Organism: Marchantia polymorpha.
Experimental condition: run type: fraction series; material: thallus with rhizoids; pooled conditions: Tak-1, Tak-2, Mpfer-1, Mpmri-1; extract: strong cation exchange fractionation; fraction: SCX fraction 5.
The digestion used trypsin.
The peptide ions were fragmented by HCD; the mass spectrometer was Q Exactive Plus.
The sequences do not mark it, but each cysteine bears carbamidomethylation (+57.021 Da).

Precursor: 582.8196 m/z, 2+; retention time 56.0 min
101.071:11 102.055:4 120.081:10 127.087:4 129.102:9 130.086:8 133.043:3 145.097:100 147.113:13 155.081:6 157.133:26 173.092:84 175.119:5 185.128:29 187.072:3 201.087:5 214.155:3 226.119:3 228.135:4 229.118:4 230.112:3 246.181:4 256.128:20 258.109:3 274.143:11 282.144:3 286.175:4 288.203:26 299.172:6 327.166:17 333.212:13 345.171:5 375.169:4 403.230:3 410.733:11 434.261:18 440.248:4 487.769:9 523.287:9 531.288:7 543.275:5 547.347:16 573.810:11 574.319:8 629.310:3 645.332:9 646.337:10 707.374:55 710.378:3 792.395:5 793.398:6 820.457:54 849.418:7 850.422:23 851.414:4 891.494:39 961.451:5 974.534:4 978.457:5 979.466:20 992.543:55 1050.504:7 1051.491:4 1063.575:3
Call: TATALCLTSVK (confidence 0.99)
PTMs: only the fixed ones; Monoisotopic mass: 1163.6220 Da; Mass error: +2.3 ppm; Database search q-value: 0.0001; Species: Marchantia polymorpha; Observed mass: 1163.625 Da; Order not fixed by the main ion series: none
Fragment annotation: y(1) = 147.11; y(2) = 246.18; y(3) = 333.21; y(4) = 434.26; y(5) = 547.35; y(6) = 707.37; y(7) = 820.46; y(7)++ = 410.73; y(8) = 891.49; y(9) = 992.54; y(10) = 1063.58; b(2) = 173.09; y(1)-H2O = 129.10; y(1)-NH3 = 130.09; y(9)-H2O = 974.53; y(9)-H2O++ = 487.77; y(10)-H2O++ = 523.29; b(2)-H2O = 155.08; b(3)-H2O = 256.13; b(4)-H2O = 327.17; b(5)-H2O = 440.25; a(2) = 145.10; precursor-H2O++ = 573.81; TAL internal = 286.18; CLT internal = 375.17; imm C(cam) = 133.04
Probably co-isolated: LAEGFNGADLR, 2+, precursor 581.80. Ions: y(1) = 175.12; b(2) = 185.13; y(2) = 288.20; y(3) = 403.23; y(5) = 531.29; y(6) = 645.33; y(7) = 792.40; y(8) = 849.42; y(9) = 978.46